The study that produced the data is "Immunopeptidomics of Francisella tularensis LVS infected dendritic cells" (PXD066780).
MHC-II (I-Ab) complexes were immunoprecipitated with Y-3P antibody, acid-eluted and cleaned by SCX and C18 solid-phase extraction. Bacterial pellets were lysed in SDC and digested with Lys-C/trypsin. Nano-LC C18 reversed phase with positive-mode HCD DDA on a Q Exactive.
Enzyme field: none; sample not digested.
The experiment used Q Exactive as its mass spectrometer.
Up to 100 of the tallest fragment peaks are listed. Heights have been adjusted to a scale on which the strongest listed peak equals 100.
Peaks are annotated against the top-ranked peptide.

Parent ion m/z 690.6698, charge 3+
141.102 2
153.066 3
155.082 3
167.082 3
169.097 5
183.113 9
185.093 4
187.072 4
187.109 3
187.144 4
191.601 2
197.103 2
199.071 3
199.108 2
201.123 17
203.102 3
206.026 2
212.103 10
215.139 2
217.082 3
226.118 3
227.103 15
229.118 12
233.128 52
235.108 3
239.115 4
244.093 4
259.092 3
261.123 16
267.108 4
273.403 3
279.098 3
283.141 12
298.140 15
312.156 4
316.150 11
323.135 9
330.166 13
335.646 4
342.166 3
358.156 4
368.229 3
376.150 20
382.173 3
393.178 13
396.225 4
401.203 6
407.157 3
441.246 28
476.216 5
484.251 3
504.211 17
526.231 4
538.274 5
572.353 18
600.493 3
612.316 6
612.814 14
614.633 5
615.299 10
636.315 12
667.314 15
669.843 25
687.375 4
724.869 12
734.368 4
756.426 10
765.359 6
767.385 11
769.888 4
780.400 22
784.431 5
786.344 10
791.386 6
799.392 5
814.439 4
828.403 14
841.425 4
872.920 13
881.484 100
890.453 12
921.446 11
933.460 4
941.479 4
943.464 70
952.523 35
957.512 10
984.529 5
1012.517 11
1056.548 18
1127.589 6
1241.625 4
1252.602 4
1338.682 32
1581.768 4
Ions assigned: 382.173 is y3 +HEP, 538.274 is y4 +R, 667.314 is y5 +E, 780.400 is y6 +I, 943.464 is y7 +Y, 1056.548 is y8 +I, 1127.589 is y9 +A, 1241.625 is y10 +N, 1338.682 is y11 +P, 669.843 is y11++, 1581.768 is y13 +DQ, 791.386 is y13++, 872.920 is y14++ +Y, 921.446 is y15++ +P, 614.633 is y15+++, 229.118 is b2 +ID, 227.103 is y2-H2O, 612.316 is y10-H2O++, 724.869 is y12-H2O++, 201.123 is a2, 283.141 is int(PNA), 376.150 is int(DPY), 396.225 is int(PNAI), 407.157 is int(YDQ), 504.211 is int(PYDQ)
Sequence: IDPYDQPNAIYIERHEP
How sure: very high
Calculated monoisotopic mass: 2068.9854 Da
Precursor error: +1.0 ppm
Share of listed intensity explained: 37%
Bond coverage: 12 of 16
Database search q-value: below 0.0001
Source protein: Sortilin-related receptor (Sorl1, O88307)
Protein positions: 255-271
Organism: Mus musculus
Measured neutral mass: 2068.988 Da